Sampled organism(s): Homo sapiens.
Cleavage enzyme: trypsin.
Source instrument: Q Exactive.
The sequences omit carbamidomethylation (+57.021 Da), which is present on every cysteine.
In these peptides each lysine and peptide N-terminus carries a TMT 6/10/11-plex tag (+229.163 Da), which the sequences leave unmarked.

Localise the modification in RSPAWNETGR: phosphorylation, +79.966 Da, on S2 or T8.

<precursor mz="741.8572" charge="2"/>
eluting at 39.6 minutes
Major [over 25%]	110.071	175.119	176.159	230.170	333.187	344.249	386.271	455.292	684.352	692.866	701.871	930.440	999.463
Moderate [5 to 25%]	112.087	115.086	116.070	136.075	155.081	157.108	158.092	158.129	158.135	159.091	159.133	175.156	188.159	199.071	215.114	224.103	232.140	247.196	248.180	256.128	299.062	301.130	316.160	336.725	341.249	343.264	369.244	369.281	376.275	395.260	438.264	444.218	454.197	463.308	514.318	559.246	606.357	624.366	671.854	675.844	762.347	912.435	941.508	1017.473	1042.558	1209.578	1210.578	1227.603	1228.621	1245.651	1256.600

The site that agrees with y3 at 333.187, y6 at 762.347 and y8 at 930.440 is S2 and not T8. Assigned site S2: RS(ph)PAWNETGR.

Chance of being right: 99%
Fragment assignments: {"175.119": "y1", "232.140": "y2", "333.187": "y3", "762.347": "y6", "930.440": "y8", "386.271": "b1", "157.108": "y1-H2O", "158.092": "y1-NH3", "215.114": "y2-NH3", "316.160": "y3-NH3", "444.218": "y4-H2O", "559.246": "y5-NH3", "912.435": "y8-H2O", "999.463": "y9-H3PO4", "455.292": "b2-H3PO4", "692.866": "precursor-H3PO4^2+", "112.087": "Imm-R-NH3", "159.091": "Imm-W", "230.170": "cleaved tag"}